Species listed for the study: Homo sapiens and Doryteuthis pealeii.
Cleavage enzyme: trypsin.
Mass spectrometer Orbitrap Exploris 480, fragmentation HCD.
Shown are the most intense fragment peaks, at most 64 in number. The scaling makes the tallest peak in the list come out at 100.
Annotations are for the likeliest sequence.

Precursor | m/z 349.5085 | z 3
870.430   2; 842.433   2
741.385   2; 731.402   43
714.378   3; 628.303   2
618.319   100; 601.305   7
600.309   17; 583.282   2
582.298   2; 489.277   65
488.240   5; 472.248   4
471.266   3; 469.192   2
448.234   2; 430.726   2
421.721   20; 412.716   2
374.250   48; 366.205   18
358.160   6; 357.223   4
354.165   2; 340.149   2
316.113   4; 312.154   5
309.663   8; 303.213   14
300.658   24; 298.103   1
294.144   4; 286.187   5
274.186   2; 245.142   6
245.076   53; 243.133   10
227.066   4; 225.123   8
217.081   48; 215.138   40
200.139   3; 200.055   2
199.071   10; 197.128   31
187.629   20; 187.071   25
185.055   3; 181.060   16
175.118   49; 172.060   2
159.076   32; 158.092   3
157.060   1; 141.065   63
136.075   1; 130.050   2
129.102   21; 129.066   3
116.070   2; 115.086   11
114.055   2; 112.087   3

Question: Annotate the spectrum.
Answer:
mz,ion
175.12,y1 +R
303.21,y2 +K
374.25,y3 +A
187.63,y3++
489.28,y4 +D
245.14,y4++
618.32,y5 +E
309.66,y5++
731.40,y6 +L
366.21,y6++
430.73,y7++ +E
488.24,y8++ +D
187.07,b2 +AD
316.11,b3 +E
158.09,y1-NH3
286.19,y2-NH3
357.22,y3-NH3
471.27,y4-H2O
472.25,y4-NH3
600.31,y5-H2O
300.66,y5-H2O++
714.38,y6-NH3
842.43,y7-H2O
421.72,y7-H2O++
298.10,b3-H2O
159.08,a2
200.14,internal-AK
215.14,internal-EL-CO
217.08,internal-DE-CO
225.12,internal-EL-H2O
227.07,internal-DE-H2O
243.13,internal-EL
245.08,internal-DE
340.15,internal-DEL-H2O
358.16,internal-DEL
112.09,immonium R-NH3

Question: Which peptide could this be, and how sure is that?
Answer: ADELEDAKR - confident

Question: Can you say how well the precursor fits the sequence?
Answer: Computed m/z 349.5086, giving -0.3 ppm error.